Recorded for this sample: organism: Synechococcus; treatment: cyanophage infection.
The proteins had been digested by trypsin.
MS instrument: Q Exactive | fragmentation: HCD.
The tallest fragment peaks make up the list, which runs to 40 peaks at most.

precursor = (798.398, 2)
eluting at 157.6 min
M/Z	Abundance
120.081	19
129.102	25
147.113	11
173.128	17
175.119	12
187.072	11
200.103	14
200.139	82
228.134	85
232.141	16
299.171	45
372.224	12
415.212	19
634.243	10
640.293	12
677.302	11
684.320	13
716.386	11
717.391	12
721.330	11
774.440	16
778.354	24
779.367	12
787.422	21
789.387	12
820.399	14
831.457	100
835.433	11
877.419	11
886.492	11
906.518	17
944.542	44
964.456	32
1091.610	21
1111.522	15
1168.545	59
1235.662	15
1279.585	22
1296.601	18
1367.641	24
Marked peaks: 147.11 -> y1+, 774.44 -> y8+, 831.46 -> y9+, 944.54 -> y10+, 1091.61 -> y11+, 1235.66 -> y13+, 187.07 -> b2+, 129.10 -> y1-H2O+, 634.24 -> b7-H2O+, 789.39 -> precursor-H2O++, 120.08 -> immonium F
Best candidate: ADSSGSFIGGGELASLK (90%)
Monoisotopic mass: 1594.7839 Da; Intensity explained: 30%; Cleavage: one end was not made by the enzyme; Order not shown by the fragments: A1-D2, G5-S6, G10-L16
Looks chimeric with: NLAQGFSVTFDHMK [z=2] - 228.13 -> b2+, 299.17 -> b3+, 415.21 -> y3+, 778.35 -> y6+, 877.42 -> y7+, 964.46 -> y8+, 1111.52 -> y9+, 1168.55 -> y10+, 1296.60 -> y11+, 1367.64 -> y12+